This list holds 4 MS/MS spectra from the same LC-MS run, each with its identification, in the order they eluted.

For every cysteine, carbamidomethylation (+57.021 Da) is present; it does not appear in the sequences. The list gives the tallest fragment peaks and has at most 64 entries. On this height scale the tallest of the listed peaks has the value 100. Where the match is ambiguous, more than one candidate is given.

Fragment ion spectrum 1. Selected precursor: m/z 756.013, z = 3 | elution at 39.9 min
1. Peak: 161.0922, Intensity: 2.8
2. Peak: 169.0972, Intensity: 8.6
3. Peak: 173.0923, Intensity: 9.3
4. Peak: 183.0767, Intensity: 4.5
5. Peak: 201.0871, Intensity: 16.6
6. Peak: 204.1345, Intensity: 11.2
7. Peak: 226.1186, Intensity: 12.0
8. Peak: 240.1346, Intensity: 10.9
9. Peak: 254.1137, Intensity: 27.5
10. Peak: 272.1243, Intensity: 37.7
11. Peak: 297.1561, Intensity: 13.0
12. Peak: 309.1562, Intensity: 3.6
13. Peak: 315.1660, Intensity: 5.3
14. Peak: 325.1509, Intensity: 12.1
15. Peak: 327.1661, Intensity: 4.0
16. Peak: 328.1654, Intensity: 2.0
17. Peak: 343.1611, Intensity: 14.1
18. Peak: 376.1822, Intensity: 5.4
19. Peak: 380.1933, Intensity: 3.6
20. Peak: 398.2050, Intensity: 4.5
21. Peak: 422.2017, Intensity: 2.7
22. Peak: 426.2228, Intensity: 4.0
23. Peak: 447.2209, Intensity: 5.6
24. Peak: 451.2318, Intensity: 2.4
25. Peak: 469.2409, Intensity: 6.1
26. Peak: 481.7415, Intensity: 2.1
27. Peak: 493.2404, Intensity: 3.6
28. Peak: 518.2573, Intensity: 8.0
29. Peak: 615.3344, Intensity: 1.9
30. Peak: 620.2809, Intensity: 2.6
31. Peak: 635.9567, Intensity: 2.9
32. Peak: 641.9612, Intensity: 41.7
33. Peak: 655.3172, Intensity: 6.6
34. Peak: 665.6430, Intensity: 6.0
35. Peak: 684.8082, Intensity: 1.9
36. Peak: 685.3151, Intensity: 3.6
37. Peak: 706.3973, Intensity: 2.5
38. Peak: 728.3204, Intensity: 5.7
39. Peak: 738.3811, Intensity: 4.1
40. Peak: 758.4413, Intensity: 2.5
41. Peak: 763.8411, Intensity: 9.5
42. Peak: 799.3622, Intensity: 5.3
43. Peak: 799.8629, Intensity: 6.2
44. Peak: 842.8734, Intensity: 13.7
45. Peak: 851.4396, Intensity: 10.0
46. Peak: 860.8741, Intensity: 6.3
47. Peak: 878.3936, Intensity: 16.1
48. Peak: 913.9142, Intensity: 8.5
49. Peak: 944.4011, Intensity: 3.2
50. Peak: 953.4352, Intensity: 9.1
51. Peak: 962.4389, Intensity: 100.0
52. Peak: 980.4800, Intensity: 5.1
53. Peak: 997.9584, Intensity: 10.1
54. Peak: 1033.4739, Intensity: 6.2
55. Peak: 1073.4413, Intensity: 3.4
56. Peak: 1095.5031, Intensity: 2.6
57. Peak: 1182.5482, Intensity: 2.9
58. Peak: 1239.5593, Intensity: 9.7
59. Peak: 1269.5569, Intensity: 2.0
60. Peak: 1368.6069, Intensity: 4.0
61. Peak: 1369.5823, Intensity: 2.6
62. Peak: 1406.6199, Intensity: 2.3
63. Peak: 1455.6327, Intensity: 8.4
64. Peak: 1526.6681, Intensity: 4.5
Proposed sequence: EAAAPAASAASEGSDEPVHAAGDGK (prob. 99%)
Elemental formula: C92H144N28O39
Calculated monoisotopic mass: 2265.0145 Da
Intensity explained: 80%
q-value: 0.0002
Precursor neutral mass: 2265.017 Da
Residues whose order the peaks leave open: E1-A2, P17-V18, G22-D23, G24-K25
Peak identities: 169.0972 = int(AP); 173.0923 = a2; 183.0767 = b2-H2O; 201.0871 = b2; 204.1345 = y2; 240.1346 = int(AAP); 254.1137 = b3-H2O; 272.1243 = b3; 315.1660 = a4; 325.1509 = b4-H2O; 327.1661 = int(PAAS); 328.1654 = y7^2; 343.1611 = b4; 376.1822 = y4; 398.2050 = int(PAASA); 422.2017 = b5-H2O; 426.2228 = y9^2; 447.2209 = y5; 469.2409 = int(PAASAA); 481.7415 = y10-H2O^2; 493.2404 = b6-H2O; 518.2573 = y6; 620.2809 = y13^2; 655.3172 = y7; 665.6430 = y22^3; 684.8082 = y14^2; 728.3204 = y15^2; 763.8411 = y16^2; 799.3622 = y17^2; 799.8629 = y17^2 M+1; 842.8734 = y18^2; 851.4396 = y9; 878.3936 = y19^2; 913.9142 = y20^2; 953.4352 = y21-H2O^2; 962.4389 = y21^2; 980.4800 = y10; 997.9584 = y22^2; 1033.4739 = y23^2; 1095.5031 = y11; 1182.5482 = y12; 1239.5593 = y13; 1368.6069 = y14; 1455.6327 = y15; 1526.6681 = y16

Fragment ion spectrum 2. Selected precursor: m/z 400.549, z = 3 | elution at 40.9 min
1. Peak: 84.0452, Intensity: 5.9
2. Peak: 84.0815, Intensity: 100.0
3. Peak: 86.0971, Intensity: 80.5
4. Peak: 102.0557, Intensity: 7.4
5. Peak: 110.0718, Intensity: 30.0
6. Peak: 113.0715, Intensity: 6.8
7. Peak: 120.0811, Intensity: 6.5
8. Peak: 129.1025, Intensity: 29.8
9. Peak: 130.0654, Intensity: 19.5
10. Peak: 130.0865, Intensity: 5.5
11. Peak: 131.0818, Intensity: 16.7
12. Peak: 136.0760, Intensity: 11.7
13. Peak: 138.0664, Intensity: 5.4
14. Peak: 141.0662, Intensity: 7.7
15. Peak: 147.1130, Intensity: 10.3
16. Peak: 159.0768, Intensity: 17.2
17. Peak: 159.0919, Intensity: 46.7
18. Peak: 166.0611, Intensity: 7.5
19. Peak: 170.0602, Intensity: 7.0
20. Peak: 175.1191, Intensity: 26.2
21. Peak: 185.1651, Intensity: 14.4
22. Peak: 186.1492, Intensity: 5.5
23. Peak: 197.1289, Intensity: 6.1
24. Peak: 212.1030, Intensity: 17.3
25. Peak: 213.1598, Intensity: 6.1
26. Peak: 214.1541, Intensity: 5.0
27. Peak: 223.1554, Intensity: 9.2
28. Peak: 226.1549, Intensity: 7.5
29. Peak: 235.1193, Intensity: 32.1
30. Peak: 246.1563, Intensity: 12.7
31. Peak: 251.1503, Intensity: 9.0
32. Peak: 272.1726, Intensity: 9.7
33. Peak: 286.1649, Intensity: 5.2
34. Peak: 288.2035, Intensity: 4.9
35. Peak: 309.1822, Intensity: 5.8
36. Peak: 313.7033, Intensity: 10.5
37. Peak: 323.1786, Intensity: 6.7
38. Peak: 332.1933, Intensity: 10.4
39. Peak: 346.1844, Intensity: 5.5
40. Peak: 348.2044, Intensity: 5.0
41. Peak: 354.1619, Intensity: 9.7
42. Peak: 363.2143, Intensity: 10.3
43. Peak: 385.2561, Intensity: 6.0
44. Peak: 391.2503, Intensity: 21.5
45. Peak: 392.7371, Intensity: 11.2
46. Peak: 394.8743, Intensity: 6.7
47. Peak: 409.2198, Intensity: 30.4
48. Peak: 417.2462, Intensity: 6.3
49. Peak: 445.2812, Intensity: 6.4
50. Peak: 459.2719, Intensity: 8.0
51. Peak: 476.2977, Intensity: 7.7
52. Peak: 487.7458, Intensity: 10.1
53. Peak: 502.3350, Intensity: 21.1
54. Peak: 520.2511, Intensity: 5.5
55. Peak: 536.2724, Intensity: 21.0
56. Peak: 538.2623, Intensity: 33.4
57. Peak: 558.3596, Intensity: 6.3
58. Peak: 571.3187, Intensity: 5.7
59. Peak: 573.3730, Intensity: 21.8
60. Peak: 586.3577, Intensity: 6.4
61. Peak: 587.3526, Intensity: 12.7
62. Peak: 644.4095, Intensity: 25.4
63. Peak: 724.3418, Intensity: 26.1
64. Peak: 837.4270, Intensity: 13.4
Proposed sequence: KPHIWEYAR (prob. 99%)
Elemental formula: C57H82N16O13
Calculated monoisotopic mass: 1198.6247 Da
Intensity explained: 60%
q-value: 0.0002
Precursor neutral mass: 1198.625 Da
Residues whose order the peaks leave open: none
Peak identities: 84.0452 = imm. E-H2O; 84.0815 = imm. K-NH3; 86.0971 = imm. L/I; 102.0557 = imm. E; 110.0718 = imm. H; 136.0760 = imm. Y; 159.0919 = imm. W; 175.1191 = y1; 223.1554 = int(HI-CO); 226.1549 = b2; 235.1193 = int(PH); 246.1563 = y2; 251.1503 = int(HI); 323.1786 = b5-NH3^2; 346.1844 = b3-NH3; 348.2044 = int(PHI); 354.1619 = y5-NH3^2; 363.2143 = b3; 394.8743 = p-NH3^3; 409.2198 = y3; 459.2719 = b4-NH3; 476.2977 = b4; 487.7458 = y7^2; 520.2511 = y4-H2O; 536.2724 = y8^2; 538.2623 = y4; 724.3418 = y5; 837.4270 = y6

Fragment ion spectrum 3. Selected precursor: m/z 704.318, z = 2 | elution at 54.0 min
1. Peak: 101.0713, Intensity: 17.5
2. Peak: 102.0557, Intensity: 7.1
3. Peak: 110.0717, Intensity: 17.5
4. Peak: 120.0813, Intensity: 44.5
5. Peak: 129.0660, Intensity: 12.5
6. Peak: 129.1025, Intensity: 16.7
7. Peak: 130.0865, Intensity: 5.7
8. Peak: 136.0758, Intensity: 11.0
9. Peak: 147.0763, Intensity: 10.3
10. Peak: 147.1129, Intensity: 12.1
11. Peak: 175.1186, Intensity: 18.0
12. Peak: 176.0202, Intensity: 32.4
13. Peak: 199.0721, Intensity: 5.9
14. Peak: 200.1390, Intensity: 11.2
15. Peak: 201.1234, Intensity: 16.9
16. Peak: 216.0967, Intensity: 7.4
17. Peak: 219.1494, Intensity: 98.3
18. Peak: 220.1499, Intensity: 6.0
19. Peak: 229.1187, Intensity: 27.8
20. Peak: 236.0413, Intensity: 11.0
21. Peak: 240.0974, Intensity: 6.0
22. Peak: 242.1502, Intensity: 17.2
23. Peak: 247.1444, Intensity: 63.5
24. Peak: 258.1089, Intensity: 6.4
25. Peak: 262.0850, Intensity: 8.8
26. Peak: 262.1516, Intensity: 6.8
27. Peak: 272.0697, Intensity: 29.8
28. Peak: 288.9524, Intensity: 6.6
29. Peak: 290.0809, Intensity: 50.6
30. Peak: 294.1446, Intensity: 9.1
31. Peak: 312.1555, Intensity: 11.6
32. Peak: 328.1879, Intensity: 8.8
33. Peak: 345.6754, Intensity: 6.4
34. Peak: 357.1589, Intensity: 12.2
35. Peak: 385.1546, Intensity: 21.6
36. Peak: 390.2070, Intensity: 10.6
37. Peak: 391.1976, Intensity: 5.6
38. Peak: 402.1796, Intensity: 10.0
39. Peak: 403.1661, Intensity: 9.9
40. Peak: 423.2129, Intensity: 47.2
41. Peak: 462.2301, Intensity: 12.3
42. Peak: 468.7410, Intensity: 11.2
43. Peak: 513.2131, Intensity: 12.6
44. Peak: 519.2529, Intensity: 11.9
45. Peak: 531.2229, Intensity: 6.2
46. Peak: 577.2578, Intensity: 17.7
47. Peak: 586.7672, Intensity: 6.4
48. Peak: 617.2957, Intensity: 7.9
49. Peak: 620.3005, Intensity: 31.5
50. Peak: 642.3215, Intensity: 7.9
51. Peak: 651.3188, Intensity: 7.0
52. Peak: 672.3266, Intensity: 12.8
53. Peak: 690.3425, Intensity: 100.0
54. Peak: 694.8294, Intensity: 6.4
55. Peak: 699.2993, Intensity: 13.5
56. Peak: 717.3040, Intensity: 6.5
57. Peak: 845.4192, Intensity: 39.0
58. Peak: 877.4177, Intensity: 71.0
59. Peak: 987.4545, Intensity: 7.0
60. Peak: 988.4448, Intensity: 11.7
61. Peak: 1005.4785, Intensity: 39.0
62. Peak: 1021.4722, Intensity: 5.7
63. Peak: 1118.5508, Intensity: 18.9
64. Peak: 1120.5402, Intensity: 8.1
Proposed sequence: ECIQWATEQSR (prob. 99%)
Elemental formula: C58H90N18O21S
Calculated monoisotopic mass: 1406.6249 Da
Intensity explained: 34%
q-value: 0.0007
Precursor neutral mass: 1406.621 Da
Residues whose order the peaks leave open: E1-C2
Peak identities: 101.0713 = imm. Q; 102.0557 = a1; 175.1186 = y1; 262.0850 = a2; 262.1516 = y2; 272.0697 = b2-H2O; 290.0809 = b2; 385.1546 = b3-H2O; 390.2070 = y3; 402.1796 = int(CIQ); 403.1661 = b3; 513.2131 = b4-H2O; 519.2529 = y4; 531.2229 = b4; 620.3005 = y5; 699.2993 = b5-H2O; 717.3040 = b5; 877.4177 = y7; 988.4448 = y8-NH3; 1005.4785 = y8; 1118.5508 = y9

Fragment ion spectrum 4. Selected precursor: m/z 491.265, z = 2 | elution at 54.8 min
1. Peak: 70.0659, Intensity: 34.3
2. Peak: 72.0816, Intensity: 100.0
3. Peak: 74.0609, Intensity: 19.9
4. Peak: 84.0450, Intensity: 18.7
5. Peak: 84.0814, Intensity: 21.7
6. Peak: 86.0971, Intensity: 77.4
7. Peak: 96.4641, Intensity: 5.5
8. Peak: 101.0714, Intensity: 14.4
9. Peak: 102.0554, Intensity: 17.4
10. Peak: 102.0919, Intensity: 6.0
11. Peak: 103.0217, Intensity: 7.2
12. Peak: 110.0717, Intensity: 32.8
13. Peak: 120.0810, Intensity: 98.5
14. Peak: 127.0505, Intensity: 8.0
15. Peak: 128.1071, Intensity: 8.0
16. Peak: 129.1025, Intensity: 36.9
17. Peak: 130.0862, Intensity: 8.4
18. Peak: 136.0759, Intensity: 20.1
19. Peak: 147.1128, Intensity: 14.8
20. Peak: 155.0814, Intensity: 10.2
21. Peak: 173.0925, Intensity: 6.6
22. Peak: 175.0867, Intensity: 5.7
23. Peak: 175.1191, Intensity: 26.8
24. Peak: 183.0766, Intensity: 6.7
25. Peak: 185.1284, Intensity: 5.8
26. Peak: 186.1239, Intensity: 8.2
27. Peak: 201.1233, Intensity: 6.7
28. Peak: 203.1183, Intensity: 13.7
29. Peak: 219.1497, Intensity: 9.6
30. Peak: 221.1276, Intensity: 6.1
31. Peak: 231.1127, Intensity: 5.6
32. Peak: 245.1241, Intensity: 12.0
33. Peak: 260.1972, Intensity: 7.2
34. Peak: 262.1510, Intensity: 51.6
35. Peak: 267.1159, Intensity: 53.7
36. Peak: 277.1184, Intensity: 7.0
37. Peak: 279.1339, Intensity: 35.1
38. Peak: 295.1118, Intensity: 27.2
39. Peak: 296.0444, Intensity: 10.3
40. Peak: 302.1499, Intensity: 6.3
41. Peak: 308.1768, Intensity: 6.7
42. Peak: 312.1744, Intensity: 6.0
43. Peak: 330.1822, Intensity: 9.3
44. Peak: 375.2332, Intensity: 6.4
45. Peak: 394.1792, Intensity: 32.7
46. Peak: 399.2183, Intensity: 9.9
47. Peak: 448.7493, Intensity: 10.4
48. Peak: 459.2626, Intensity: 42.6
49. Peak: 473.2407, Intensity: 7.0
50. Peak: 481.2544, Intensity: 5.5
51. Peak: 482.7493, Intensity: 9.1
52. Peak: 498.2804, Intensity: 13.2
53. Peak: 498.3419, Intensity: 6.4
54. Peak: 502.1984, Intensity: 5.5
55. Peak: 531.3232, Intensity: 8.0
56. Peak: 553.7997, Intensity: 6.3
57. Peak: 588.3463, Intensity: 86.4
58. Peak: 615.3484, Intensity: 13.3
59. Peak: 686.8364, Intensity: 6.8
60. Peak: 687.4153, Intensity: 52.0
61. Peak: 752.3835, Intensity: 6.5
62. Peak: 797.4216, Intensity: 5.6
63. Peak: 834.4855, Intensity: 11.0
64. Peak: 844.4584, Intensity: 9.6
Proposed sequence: M(+15.99)FVGGVISR (prob. 99%)
Elemental formula: C43H72N12O12S
Calculated monoisotopic mass: 980.5113 Da
Intensity explained: 57%
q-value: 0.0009
Precursor neutral mass: 980.515 Da
Residues whose order the peaks leave open: G5-V6
Peak identities: 72.0816 = imm. V; 86.0971 = imm. L/I; 120.0810 = imm. F; 175.1191 = y1; 201.1233 = int(IS); 231.1127 = b2-CH4SO; 245.1241 = y2-NH3; 262.1510 = y2; 267.1159 = a2; 295.1118 = b2; 330.1822 = b3-CH4SO; 375.2332 = y3; 394.1792 = b3; 459.2626 = p-CH4SO^2; 482.7493 = p-NH3^2; 531.3232 = y5; 588.3463 = y6; 687.4153 = y7; 834.4855 = y8

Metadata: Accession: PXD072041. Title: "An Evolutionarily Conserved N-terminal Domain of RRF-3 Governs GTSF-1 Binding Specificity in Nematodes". The study covers Caenorhabditis briggsae and Pristionchus pacificus. Gravid adult lysate immunoprecipitation; short SDS-PAGE run, in-gel trypsin digestion, StageTip desalting; nano-LC C18 94 min gradient on Q Exactive Plus, top 10 data-dependent acquisition, label-free quantification with MaxQuant. Recorded for this sample: material: whole animals (gravid adults); genotype: wild type; treatment: IgG control (rabbit IgG); time: adult; extract: immunoprecipitation. Proteolytic enzyme: trypsin. The measurements used Q Exactive Plus as the mass spectrometer and HCD for fragmentation.